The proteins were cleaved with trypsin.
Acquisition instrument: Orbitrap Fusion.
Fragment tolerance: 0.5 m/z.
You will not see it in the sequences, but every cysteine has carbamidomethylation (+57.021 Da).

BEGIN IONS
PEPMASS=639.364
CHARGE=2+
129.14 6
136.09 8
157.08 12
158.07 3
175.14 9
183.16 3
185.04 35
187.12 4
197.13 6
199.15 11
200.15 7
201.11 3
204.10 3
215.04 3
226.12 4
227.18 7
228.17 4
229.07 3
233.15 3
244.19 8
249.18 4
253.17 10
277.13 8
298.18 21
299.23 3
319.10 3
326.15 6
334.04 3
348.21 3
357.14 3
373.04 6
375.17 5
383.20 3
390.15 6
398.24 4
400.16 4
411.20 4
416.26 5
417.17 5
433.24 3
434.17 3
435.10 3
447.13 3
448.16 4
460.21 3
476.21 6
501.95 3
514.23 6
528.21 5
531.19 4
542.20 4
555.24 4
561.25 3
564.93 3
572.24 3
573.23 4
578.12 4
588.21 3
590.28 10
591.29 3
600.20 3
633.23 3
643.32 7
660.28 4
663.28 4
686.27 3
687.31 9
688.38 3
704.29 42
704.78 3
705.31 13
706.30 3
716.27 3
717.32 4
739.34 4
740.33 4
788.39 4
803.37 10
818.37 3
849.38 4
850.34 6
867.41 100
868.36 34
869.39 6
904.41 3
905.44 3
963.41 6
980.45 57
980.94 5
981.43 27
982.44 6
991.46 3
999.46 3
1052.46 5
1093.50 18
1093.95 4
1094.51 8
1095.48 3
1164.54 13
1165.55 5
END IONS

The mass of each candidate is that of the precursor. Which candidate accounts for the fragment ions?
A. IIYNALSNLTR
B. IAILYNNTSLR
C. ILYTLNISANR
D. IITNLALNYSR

Option B, IAILYNNTSLR. Matched fragment ions of the b and y series: 6 for A, 14 for B, 5 for C and 6 for D.

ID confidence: 99%
Assignments:
y1 +R	175.14
y3 +SL	375.17
y4 +T	476.21
y5 +N	590.28
y6 +N	704.29
y7 +Y	867.41
y8 +L	980.45
y9 +I	1093.50
y10 +A	1164.54
b2 +IA	185.04
b3 +I	298.18
b4 +L	411.20
b6 +YN	688.38
y3-H2O	357.14
y5-H2O	572.24
y5-NH3	573.23
y6-H2O	686.27
y6-NH3	687.31
y7-H2O	849.38
y7-NH3	850.34
y8-NH3	963.41
a4	383.20
a2 or y1-H2O	157.08
Y immonium	136.09
y5+i	591.29
y7+i	868.36
y10+i	1165.55